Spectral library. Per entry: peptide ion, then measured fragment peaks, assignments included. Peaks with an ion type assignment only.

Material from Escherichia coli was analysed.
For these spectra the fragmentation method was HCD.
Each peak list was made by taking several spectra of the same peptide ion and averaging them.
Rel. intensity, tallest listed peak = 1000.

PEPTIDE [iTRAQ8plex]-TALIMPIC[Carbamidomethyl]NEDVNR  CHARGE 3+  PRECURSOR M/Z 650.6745
1116.518: 303 y9
1019.461: 71 y8
906.379: 239 y7
834.508: 112 b5
746.346: 107 y6
703.468: 421 b4
675.474: 58 a4
590.383: 1000 b3
572.371: 96 b3-H2O
562.390: 134 a3
503.261: 66 y4
477.298: 486 b2
459.286: 104 b2-H2O
406.260: 111 b1
388.237: 171 y3
305.211: 169 intact tag
272.137: 48 y2-NH3
175.120: 221 y1
133.044: 86 C(cam) immonium
104.054: 404 M immonium
102.056: 93 E immonium
Assignment confidence: 0.99

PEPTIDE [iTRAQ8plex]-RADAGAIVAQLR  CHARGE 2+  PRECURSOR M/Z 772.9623
1129.676: 132 b9
1084.614: 222 y11
959.558: 146 b7
931.564: 91 a7
898.552: 542 y9
846.474: 156 b6
764.454: 990 precursor-NH3^2
763.960: 195 precursor-H2O^2
647.380: 506 b3
630.357: 167 b3-NH3
629.369: 206 b10^2
565.339: 136 b9^2
529.819: 325 b8^2
480.285: 396 b7^2
461.313: 137 b1
423.742: 133 b6^2
313.190: 50 internal AQL
305.213: 208 intact tag
288.206: 79 y2
271.178: 217 y2-NH3
200.105: 105 internal AGA
175.120: 1000 y1
158.094: 226 y1-NH3
101.072: 202 Q immonium
Assignment confidence: 0.99

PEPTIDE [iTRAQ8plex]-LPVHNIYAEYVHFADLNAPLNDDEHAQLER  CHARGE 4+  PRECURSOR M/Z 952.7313
1436.692: 227 y12
1226.545: 104 y10
997.475: 87 y8
882.451: 119 y7
753.412: 170 y6
752.907: 68 b10^2
671.381: 115 b9^2
616.348: 143 y5
614.419: 112 b3
571.335: 104 b7^2
545.306: 68 y4
489.807: 138 b6^2
433.265: 405 b5^2
418.297: 536 b1
390.300: 94 a1
376.245: 130 b4^2
305.212: 269 intact tag
175.120: 239 y1
136.077: 235 Y immonium
110.072: 1000 H immonium
102.056: 79 E immonium
101.072: 83 Q immonium
Assignment confidence: 0.99